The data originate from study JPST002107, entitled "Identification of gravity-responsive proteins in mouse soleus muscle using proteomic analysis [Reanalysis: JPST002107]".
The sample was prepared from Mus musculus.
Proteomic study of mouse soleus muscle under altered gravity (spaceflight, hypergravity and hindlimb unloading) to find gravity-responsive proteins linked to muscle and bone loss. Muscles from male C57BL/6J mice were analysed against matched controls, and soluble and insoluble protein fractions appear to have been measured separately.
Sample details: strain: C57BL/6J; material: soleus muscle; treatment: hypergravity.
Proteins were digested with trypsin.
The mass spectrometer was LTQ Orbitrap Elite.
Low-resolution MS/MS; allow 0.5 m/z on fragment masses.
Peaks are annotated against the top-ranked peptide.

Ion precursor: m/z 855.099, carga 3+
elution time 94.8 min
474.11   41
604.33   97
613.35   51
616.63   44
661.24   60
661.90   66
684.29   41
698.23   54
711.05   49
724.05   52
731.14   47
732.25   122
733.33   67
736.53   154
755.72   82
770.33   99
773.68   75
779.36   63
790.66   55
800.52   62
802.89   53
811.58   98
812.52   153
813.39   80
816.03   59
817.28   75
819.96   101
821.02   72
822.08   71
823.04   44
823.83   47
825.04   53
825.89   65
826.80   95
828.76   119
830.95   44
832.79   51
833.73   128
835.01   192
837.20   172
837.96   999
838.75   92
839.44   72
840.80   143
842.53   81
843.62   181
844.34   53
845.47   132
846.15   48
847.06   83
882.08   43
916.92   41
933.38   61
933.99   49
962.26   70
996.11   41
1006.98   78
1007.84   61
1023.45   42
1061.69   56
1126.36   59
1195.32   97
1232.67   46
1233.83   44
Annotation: 604.33 = y5, 732.25 = y6 +K, 845.47 = y7 +I, 1061.69 = y9 +DT, 819.96 = y14^2, 1006.98 = y17^2 +FLN, 736.53 = y18^3 +H[+57.0215], 698.23 = b5, 1195.32 = b20^2, 733.33 = y6 iso1
Shortlist:
1. LNEH[+57.0215]FLNTTDFLDTIKSNLDR - outside chance, 25%
2. [+57.0215]-LNEHFLNTTDFLDTIKSNLDR - outside chance, 25%
3. LNE[+57.0215]HFLNTTDFLDTIKSNLDR - outside chance, 20%
The doubt is over which residue is modified.
Measured neutral mass: 2562.275 Da